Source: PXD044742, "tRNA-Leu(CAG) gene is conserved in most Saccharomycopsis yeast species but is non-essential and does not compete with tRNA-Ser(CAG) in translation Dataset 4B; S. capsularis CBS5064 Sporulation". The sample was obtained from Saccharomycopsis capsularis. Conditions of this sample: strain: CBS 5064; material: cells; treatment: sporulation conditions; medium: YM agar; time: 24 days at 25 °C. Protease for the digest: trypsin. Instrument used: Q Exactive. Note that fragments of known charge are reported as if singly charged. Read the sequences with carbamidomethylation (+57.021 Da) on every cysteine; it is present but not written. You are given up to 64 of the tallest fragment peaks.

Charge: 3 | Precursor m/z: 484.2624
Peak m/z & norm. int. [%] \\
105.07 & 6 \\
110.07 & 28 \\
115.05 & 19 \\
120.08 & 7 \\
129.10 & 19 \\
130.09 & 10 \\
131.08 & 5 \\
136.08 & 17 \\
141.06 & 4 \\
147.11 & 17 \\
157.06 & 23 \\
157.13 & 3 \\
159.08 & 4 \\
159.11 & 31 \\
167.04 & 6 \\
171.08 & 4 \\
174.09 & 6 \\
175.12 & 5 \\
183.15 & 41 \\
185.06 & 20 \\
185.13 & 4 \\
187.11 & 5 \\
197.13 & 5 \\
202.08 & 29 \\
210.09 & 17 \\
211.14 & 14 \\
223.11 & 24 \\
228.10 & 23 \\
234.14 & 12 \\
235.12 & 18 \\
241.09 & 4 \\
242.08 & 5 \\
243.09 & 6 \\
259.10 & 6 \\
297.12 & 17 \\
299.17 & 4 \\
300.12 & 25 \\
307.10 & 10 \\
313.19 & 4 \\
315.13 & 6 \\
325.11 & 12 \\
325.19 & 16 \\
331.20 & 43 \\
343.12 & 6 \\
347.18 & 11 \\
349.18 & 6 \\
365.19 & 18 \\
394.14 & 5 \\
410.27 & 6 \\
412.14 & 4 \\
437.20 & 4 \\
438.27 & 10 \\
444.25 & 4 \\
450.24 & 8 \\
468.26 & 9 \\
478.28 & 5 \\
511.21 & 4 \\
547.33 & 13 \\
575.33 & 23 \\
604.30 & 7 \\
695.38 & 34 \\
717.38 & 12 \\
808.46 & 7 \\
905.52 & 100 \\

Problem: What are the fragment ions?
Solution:
ion	m/z
y1 +K	147.11
y2 +S	234.14
y3 +P	331.20
y4 +H	468.26
y6 +NI	695.38
y7 +I	808.46
y8 +P	905.52
b2 +SN	202.08
b3 +G	259.10
y1-H2O	129.10
y1-NH3	130.09
y3-H2O	313.19
y4-H2O	450.24
y8-H2O++	444.25
b2-NH3	185.06
b3-H2O	241.09
b3-NH3	242.08
b4-NH3	343.12
a2	174.09
int(PIN)	325.19
int(NIH)	365.19
int(PINI)	438.27
int(INIH)	478.28
int(PINIH)	575.33
imm(H)	110.07

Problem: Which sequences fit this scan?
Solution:
  SNGTSVPINIHPSK [90%]

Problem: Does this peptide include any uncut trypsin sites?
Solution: The peptide contains none.

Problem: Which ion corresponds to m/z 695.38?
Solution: The peak at m/z 695.38 is y6: the last 6 residues (NIHPSK), charge 1+.